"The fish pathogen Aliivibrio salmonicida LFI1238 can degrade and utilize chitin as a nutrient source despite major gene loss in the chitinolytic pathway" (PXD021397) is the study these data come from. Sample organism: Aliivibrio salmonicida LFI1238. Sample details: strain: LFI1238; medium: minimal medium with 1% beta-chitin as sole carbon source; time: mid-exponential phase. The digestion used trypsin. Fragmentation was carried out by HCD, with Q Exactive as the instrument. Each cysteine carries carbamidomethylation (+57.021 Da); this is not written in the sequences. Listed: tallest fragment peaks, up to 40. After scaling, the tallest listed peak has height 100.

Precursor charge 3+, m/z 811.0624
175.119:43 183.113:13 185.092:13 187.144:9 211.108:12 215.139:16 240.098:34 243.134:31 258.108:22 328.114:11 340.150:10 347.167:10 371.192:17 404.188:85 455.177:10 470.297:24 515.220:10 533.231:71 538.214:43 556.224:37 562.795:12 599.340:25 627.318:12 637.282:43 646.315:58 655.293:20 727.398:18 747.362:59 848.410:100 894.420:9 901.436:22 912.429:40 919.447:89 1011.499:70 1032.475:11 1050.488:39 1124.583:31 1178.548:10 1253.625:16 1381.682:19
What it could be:
  [Gln->pyro-Glu]-QVEDTVKEVLEQMATTLEGGDR, 0.99
Mods: cyclisation to pyroglutamate on the N-terminus | Molecular formula: C101H167N27O40S | Precursor error: +2.9 ppm | Cleavages seen: 18 of 21 | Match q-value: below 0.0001 | Protein match: Integration host factor subunit beta (ihfB, B6EIY1) | Organism: Aliivibrio salmonicida
Explained peaks: y1 = 175.119 | a2 = 183.113 | TL-CO internal = 187.144 | b2 = 211.108 | TL internal = 215.139 | EQ-H2O internal = 240.098 | LE internal = 243.134 | EQ internal = 258.108 | b3 = 340.150 | y3 = 347.167 | LEQ internal = 371.192 | y4 = 404.188 | b4 = 455.177 | KEVL internal = 470.297 | y5-H2O = 515.220 | y5 = 533.231 | b5-H2O = 538.214 | b5 = 556.224 | b10²⁺ = 562.795 | b11²⁺ = 627.318 | b6-H2O = 637.282 | y6 = 646.315 | b6 = 655.293 | y7 = 747.362 | y8 = 848.410 | b8-H2O = 894.420 | y9-H2O = 901.436 | b8 = 912.429 | y9 = 919.447 | b9 = 1011.499 | y10-H2O = 1032.475 | y10 = 1050.488 | b10 = 1124.583 | y11 = 1178.548 | b11 = 1253.625 | b12 = 1381.682